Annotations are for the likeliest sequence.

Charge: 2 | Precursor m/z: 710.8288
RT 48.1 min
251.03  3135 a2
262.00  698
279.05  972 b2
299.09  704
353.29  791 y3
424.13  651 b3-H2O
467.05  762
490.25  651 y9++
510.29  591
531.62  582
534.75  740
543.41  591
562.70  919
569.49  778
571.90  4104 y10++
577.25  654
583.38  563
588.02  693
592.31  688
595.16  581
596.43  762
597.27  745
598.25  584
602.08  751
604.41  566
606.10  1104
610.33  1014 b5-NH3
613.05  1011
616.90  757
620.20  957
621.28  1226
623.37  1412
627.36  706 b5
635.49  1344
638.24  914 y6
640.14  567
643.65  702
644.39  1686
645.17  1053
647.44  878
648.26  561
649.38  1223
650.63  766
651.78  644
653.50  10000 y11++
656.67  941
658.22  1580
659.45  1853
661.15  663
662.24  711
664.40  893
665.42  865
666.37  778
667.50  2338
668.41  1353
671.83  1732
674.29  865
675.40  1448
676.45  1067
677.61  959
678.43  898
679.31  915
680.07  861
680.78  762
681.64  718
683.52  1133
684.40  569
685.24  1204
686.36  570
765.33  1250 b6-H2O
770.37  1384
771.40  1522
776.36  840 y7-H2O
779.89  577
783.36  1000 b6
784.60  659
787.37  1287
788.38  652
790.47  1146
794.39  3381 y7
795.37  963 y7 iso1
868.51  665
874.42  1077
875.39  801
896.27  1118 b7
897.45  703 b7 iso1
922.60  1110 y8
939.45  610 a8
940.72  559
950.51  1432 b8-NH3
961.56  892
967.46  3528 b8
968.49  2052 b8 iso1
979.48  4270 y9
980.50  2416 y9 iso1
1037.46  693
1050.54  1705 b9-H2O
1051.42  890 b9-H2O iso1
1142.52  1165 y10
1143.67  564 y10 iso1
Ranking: {"DYYGKRLATC(+57.02)SS": 0.99}
Modifications: carbamidomethylation on C10; Chemical formula: C60H93N17O21S; Calculated monoisotopic mass: 1419.6453 Da; Precursor mass error: -1.6 ppm; Share of listed intensity explained: 44%; Bond coverage: 9 of 11; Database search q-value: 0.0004; Protein: Protein transport protein sec13 (sec13, O94319); Protein positions: 18-29; Protein's organism: Schizosaccharomyces pombe; Precursor neutral mass: 1419.643 Da

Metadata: The sample material stems from Schizosaccharomyces pombe OY26. Recorded for this sample: strain: oy26; material: whole cell lysate; extract: in-gel digest with AspN. Protease: Asp-N. Mass spectrometer LTQ Orbitrap Elite, fragmentation CID. MS2 resolution: low (0.5 m/z tolerance).